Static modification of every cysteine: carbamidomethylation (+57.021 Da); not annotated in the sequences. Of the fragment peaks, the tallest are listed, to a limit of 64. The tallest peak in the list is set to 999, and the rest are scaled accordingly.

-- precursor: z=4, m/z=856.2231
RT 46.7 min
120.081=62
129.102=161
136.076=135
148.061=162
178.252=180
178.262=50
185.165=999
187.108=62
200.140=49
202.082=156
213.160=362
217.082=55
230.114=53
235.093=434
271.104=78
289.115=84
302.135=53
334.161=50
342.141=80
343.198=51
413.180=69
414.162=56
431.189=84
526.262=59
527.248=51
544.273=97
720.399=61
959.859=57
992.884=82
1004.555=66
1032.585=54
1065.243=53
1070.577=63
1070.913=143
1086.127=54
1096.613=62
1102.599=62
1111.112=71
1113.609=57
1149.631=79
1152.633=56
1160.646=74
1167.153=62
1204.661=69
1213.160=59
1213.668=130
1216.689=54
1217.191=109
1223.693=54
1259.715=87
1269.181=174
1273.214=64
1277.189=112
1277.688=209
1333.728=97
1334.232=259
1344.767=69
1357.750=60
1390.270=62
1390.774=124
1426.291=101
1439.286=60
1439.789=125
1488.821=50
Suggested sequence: LVSNSAALIQQATTVKNKDIRKFLDGIYVSE
ID confidence: high, 90%
Modifications: none
Calculated mass: 3420.8617 Da
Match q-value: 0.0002
From protein: Large ribosomal subunit protein uL6 (RPL9, P32969)
Position in protein: 153-183
Species: Homo sapiens
Order taken from the database: L1-V2, S3-A7, Q11-A12, T13-D19, I20-Y28
What each peak is:
120.081=62 = Imm-F
129.102=161 = n/a
136.076=135 = Imm-Y
148.061=162 = y1
178.252=180 = n/a
178.262=50 = n/a
185.165=999 = a2
187.108=62 = int VS
200.140=49 = n/a
202.082=156 = int SN
213.160=362 = b2
217.082=55 = y2-H2O
230.114=53 = int SAA
235.093=434 = y2
271.104=78 = int SNS-H2O
289.115=84 = int SNS
302.135=53 = n/a
334.161=50 = y3
342.141=80 = n/a
343.198=51 = int SAAL
413.180=69 = n/a
414.162=56 = n/a
431.189=84 = n/a
526.262=59 = n/a
527.248=51 = n/a
544.273=97 = n/a
720.399=61 = y12 2+
959.859=57 = n/a
992.884=82 = n/a
1004.555=66 = n/a
1032.585=54 = n/a
1065.243=53 = n/a
1070.577=63 = y29 3+
1070.913=143 = y29 3+ iso1
1086.127=54 = n/a
1096.613=62 = n/a
1102.599=62 = n/a
1111.112=71 = n/a
1113.609=57 = y19 2+
1149.631=79 = n/a
1152.633=56 = n/a
1160.646=74 = n/a
1167.153=62 = n/a
1204.661=69 = n/a
1213.160=59 = y21 2+
1213.668=130 = y21 2+ iso1
1216.689=54 = n/a
1217.191=109 = n/a
1223.693=54 = n/a
1259.715=87 = n/a
1269.181=174 = n/a
1273.214=64 = n/a
1277.189=112 = y22 2+
1277.688=209 = y22 2+ iso1
1333.728=97 = y23 2+
1334.232=259 = y23 2+ iso1
1344.767=69 = n/a
1357.750=60 = n/a
1390.270=62 = y24 2+
1390.774=124 = y24 2+ iso1
1426.291=101 = n/a
1439.286=60 = n/a
1439.789=125 = y12
1488.821=50 = n/a

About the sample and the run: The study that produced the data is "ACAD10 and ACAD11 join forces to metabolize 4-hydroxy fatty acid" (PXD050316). Source species: Homo sapiens. Experimental condition: material: cell lysate affinity pull-down; extract: anti-HA pull-down. Protease used: Glu-C. Instrument: Orbitrap Fusion Lumos; fragmentation: HCD.